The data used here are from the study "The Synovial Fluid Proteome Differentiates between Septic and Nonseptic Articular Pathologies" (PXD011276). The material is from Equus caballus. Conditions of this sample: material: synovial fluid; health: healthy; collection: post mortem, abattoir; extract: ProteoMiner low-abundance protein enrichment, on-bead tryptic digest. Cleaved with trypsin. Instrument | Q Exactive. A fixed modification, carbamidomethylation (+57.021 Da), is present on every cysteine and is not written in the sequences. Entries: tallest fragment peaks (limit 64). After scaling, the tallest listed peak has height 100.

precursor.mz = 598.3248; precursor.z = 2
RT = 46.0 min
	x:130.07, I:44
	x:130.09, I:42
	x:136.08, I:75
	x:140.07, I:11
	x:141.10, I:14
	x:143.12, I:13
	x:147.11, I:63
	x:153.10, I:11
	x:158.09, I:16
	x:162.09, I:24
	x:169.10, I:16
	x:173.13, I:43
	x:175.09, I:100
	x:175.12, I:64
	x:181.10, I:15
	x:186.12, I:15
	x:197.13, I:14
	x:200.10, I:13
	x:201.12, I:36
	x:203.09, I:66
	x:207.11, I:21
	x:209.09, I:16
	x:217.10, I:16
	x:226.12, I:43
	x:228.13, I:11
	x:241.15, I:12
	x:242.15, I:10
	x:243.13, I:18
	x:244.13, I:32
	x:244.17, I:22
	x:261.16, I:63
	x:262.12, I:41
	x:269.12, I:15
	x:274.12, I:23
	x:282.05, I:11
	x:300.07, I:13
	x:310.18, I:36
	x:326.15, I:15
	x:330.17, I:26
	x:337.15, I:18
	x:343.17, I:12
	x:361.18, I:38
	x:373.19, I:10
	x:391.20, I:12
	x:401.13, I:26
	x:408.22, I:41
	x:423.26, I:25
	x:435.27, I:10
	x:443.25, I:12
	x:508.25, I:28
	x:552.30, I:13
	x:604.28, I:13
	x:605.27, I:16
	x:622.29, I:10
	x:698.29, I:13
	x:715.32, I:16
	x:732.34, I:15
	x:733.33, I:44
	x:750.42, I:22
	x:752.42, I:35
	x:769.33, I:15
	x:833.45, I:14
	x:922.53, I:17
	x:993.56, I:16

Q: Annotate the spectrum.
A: 147.11 [y1], 310.18 [y2], 423.26 [y3], 552.30 [y4], 752.42 [y6], 922.53 [y8], 993.56 [y9], 203.09 [b2], 274.12 [b3], 130.09 [y1-NH3], 175.09 [a2], 200.10 [AAG internal], 242.15 [AGI internal], 330.17 [SLE internal], 443.25 [ISLE internal], 136.08 [immonium Y]

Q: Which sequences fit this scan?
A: MAAGISLELYK
Confidence: 99%

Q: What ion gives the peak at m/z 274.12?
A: m/z 274.12 = b3; the first 3 residues (MAA), charge 1+.

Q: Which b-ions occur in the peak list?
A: b2 and b3.

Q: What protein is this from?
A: Carboxypeptidase (SCPEP1, F7ACF3), residues 168 to 178.

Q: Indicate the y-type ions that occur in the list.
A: y1, y2, y3, y4, y6, y8 and y9.